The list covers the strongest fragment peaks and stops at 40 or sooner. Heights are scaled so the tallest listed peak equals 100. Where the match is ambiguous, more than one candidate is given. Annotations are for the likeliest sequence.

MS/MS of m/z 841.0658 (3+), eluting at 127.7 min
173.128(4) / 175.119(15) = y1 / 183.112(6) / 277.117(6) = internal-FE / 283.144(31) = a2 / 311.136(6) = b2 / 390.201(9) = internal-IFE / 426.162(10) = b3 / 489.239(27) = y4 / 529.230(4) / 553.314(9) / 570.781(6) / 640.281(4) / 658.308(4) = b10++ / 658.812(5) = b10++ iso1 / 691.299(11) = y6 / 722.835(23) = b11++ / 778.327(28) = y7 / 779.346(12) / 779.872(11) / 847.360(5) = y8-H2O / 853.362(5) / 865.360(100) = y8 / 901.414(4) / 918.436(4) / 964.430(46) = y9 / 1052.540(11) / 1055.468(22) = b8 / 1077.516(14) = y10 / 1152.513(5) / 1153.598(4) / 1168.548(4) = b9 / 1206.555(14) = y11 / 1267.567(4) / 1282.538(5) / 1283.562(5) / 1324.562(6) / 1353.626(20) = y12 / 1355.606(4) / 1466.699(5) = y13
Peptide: FYDQLNHHIFELVSSSDANER
Certainty: high
Formula: C111H161N31O37 | Theoretical neutral mass: 2520.1670 Da | Precursor mass error: +3.4 ppm | Share of listed intensity explained: 79% | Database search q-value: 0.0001 | Observed mass: 2520.176 Da | Residues whose order the peaks leave open: F1-Y2, Q4-H8, S16-D17, A18-E20

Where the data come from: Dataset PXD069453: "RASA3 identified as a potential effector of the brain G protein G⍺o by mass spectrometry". Species sampled: Mus musculus. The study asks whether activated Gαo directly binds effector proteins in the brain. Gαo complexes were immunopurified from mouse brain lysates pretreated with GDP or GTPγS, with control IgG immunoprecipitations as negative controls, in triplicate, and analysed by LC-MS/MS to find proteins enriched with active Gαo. Sample conditions: material: whole brain lysate immunoprecipitate; treatment: anti-Gαo IP, GDP; dose: 100 µM nucleotide; extract: gel plug in-gel tryptic digest. Peptides were produced with trypsin as the protease. Source instrument: Q Exactive Plus.